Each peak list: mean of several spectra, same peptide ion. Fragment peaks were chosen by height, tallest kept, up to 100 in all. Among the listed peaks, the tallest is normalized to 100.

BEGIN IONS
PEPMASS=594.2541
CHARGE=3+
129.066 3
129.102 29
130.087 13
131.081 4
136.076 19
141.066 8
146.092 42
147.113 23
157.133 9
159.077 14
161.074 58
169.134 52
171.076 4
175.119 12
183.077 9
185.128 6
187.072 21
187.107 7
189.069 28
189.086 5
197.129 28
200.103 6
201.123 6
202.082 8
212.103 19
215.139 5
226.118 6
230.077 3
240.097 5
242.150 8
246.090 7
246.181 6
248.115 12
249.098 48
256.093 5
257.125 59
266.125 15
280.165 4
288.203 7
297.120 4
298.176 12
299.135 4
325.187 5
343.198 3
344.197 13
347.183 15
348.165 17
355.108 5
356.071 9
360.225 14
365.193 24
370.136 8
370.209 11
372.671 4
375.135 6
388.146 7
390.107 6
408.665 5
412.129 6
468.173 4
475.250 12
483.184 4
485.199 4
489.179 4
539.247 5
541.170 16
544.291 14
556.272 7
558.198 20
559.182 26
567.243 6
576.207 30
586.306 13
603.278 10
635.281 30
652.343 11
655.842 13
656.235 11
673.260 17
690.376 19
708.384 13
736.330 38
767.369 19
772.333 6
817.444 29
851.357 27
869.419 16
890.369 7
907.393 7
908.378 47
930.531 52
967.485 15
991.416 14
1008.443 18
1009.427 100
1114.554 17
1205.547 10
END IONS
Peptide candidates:
* GMGESNPVTGN[Deamidated]TC[Carbamidomethyl]DNVK (confident, 99%)
Chemical formula: C69H113N21O30S2
Intensity explained: 42%
Cleavages seen: 14 of 16
Protein's organism: Escherichia coli
Order not fixed by the main ion series: G1-M2, S5-N6
Assigned peaks:
y1-H2O	129.10
y1-NH3	130.09
y1	147.11
a2	161.07
b2	189.07
b3	246.09
y2	246.18
int(PVT-H2O)	280.17
int(PVT)	298.18
int(SNP)	299.14
y3-NH3	343.20
y3	360.23
b4	375.14
int(GESN)	388.15
int(C[Carbamidomethyl]DN)	390.11
y4	475.25
int(C[Carbamidomethyl]DNV)	489.18
b6-H2O	558.20
b6-NH3	559.18
b6	576.21
y11++	603.28
y5	635.28
b7-NH3	656.24
b7	673.26
y6	736.33
b8	772.33
y7	851.36
y8-H2O	890.37
y8	908.38
y9-H2O	991.42
y9	1009.43
y11	1205.55

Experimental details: The specimen is from Escherichia coli. The fragmentation method was HCD.